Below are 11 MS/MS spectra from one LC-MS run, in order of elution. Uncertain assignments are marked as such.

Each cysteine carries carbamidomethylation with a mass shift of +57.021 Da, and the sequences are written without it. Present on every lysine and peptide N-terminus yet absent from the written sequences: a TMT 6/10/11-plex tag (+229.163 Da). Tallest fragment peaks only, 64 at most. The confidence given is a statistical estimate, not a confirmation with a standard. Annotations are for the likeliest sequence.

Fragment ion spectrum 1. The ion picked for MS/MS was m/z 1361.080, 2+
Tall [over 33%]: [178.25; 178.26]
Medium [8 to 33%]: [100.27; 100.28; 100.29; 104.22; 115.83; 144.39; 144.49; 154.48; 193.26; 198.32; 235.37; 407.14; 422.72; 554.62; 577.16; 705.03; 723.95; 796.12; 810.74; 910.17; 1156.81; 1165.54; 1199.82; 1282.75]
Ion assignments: no assignments
Top hit: unidentified

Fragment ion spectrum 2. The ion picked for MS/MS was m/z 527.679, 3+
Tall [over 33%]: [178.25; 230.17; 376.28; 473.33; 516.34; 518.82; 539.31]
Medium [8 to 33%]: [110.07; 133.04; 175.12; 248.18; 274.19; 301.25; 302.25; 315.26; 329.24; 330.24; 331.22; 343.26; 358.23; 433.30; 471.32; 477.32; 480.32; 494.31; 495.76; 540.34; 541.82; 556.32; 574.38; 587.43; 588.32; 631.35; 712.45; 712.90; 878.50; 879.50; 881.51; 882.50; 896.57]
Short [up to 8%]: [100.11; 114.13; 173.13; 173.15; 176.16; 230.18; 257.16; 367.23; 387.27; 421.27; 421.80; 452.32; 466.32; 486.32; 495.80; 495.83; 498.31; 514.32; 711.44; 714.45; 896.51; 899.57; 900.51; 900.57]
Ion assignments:
230.17 → tag ion
473.33 → y2
376.28 → y1
110.07 → imm(H)
587.43 → b1
486.32 → b5(2+)
711.44 → y4
Top hit: KPSVTHPK, likely, 80%

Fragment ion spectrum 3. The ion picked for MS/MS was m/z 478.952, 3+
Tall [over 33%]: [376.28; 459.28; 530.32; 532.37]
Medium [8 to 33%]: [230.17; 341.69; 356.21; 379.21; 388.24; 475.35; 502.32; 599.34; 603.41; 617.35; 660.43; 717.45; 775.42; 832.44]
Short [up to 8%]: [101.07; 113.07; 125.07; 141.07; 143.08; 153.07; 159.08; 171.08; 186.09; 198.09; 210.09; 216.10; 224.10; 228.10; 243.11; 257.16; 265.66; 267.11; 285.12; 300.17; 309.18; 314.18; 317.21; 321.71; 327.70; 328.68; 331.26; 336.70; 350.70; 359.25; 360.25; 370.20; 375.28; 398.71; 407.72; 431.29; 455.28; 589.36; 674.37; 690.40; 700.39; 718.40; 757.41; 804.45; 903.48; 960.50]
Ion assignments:
376.28 → y1
532.37 → y3
475.35 → y2
832.44 → b5
230.17 → tag ion
603.41 → y4
960.50 → b7
903.48 → b6
407.72 → b5-H2O(2+)
804.45 → a5
359.25 → y1-NH3
Top hit: ERSTEAGVK, possible, 55%

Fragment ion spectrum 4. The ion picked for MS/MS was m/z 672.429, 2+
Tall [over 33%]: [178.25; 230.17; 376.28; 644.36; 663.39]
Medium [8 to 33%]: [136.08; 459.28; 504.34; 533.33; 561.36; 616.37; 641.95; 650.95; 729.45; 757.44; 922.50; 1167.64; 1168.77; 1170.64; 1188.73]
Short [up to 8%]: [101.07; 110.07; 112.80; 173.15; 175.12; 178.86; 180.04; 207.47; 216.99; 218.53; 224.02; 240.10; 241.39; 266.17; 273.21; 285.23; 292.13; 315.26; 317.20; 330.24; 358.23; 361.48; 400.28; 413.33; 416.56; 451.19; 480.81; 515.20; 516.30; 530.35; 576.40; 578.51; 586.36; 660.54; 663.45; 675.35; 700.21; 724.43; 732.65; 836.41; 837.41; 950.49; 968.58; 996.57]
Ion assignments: no assignments
Top hit: no peptide assigned

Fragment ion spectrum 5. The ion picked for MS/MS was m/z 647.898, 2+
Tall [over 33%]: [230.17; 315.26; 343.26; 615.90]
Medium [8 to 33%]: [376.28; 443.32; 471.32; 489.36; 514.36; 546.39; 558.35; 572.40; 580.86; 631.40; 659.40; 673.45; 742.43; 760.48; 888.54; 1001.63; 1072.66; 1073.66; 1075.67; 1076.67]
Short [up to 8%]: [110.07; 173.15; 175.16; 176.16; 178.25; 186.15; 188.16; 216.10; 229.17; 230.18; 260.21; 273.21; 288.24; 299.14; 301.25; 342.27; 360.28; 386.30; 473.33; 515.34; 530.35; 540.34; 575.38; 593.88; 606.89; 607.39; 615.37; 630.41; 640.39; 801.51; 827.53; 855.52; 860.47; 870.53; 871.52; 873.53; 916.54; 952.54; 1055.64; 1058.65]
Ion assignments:
230.17 → tag ion
615.90 → precursor-CH4SO(2+)
315.26 → a1
343.26 → b1
471.32 → b2
376.28 → y1
888.54 → y6-CH4SO
760.48 → y5-CH4SO
489.36 → y2
659.40 → b4
572.40 → y3-CH4SO
558.35 → b3
742.43 → b5-CH4SO
631.40 → a4
673.45 → y4-CH4SO
443.32 → a2
855.52 → b6-CH4SO
530.35 → a3
952.54 → y6
540.34 → b3-H2O
Top hit: IQSTM[+15.9949]LK, likely, 80%

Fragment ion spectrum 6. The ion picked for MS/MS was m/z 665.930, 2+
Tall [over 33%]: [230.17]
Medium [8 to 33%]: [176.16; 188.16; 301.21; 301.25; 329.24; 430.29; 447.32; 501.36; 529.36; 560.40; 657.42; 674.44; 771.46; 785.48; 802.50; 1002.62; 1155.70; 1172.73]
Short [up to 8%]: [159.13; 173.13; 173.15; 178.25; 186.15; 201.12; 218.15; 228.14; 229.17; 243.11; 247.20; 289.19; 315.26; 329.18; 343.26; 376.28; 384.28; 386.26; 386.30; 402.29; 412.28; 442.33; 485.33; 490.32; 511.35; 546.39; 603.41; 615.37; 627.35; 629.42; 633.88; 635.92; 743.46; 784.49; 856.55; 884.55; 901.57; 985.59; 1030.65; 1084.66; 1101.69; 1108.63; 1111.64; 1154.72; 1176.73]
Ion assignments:
230.17 → tag ion
430.29 → b2
329.24 → b1
301.25 → a1
657.42 → precursor-NH3(2+)
1002.62 → y7
771.46 → b5
529.36 → b3
802.50 → y5
560.40 → y3
501.36 → a3
785.48 → y5-NH3
901.57 → y6
884.55 → y6-NH3
412.28 → b2-H2O
402.29 → a2
173.13 → internal TV-CO
376.28 → y1
511.35 → b3-H2O
243.11 → internal NQ
743.46 → a5
201.12 → internal TV
985.59 → y7-NH3
Top hit: VTVNQALK, unlikely, 35%; alternatively VTVNQLAK, unlikely, 20%; alternatively VTVQNALK, unlikely, 15%

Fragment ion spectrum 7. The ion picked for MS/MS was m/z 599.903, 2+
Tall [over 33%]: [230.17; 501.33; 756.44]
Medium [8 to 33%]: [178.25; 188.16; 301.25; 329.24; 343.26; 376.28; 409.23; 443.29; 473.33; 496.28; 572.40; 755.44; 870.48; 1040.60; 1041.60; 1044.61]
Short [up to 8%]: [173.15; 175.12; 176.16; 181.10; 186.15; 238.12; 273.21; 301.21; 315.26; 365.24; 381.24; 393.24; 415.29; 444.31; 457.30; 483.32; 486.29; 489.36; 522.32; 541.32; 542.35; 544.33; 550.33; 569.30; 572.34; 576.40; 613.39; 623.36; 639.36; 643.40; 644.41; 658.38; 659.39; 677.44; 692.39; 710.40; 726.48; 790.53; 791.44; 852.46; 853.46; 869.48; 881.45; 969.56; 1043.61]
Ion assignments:
230.17 → tag ion
376.28 → y1
473.33 → y2
301.21 → b1
613.39 → b4
542.35 → b3
273.21 → a1
726.48 → b5
Top hit: ALQALPK, likely, 75%

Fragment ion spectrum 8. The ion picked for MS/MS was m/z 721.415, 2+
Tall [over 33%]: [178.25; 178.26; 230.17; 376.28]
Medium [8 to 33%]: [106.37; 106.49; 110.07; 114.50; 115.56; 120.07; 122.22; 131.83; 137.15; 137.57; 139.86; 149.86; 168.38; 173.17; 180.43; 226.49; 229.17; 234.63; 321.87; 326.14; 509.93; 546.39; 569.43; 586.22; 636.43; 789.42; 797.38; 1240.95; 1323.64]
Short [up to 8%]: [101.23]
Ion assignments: no assignments
Top hit: none found

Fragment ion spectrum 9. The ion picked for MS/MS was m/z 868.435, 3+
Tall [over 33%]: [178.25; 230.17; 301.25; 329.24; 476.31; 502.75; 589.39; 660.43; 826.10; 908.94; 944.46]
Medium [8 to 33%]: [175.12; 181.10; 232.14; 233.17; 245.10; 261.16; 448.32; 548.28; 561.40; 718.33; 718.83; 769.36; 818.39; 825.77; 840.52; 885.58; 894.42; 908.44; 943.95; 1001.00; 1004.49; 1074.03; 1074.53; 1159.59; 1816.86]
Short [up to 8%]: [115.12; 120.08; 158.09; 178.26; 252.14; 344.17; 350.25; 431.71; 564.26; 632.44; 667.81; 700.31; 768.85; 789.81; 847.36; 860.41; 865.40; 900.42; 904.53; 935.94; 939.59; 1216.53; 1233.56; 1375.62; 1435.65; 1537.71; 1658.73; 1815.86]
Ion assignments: no assignments
Top hit: no peptide assigned

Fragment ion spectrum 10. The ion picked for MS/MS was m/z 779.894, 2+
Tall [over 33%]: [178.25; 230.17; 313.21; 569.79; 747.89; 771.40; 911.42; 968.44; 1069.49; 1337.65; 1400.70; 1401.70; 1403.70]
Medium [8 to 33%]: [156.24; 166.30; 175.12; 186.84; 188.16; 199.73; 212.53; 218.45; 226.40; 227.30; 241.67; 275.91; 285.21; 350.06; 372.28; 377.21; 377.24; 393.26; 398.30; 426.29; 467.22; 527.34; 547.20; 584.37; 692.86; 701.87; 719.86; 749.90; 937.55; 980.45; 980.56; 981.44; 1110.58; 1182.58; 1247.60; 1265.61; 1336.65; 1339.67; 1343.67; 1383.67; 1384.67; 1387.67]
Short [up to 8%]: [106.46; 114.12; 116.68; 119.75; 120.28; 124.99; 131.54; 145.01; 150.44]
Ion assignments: no assignments
Top hit: not identified

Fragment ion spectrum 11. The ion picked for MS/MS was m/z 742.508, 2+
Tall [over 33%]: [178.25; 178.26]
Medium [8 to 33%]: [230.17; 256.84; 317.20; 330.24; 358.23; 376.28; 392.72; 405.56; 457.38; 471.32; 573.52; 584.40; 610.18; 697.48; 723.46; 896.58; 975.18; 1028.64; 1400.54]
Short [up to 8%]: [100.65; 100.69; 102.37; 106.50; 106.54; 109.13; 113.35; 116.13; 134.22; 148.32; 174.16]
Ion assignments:
230.17 → tag ion
471.32 → b2
358.23 → b1
584.40 → b3
376.28 → y1
697.48 → b4
896.58 → b6
330.24 → y4(2+)
Top hit: QIILQALVK, probable, 90%
Protein's organism: Desulfitobacterium hafniense

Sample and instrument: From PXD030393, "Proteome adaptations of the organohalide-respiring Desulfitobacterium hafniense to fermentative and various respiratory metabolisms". The specimen is from Desulfitobacterium hafniense DCB-2. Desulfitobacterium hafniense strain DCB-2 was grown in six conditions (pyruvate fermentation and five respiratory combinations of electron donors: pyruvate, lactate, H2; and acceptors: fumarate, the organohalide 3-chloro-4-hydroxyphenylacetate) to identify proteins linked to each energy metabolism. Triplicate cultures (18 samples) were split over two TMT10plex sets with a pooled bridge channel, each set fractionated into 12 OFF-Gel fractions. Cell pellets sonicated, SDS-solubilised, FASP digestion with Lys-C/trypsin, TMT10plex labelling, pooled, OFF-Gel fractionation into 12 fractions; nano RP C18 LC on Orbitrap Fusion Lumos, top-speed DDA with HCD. Sample details: strain: DCB-2; material: cells; extract: OFF-Gel peptide fraction; fraction: 12. Digestion of the proteins employed trypsin. MS instrument: Orbitrap Fusion Lumos | fragmentation: HCD.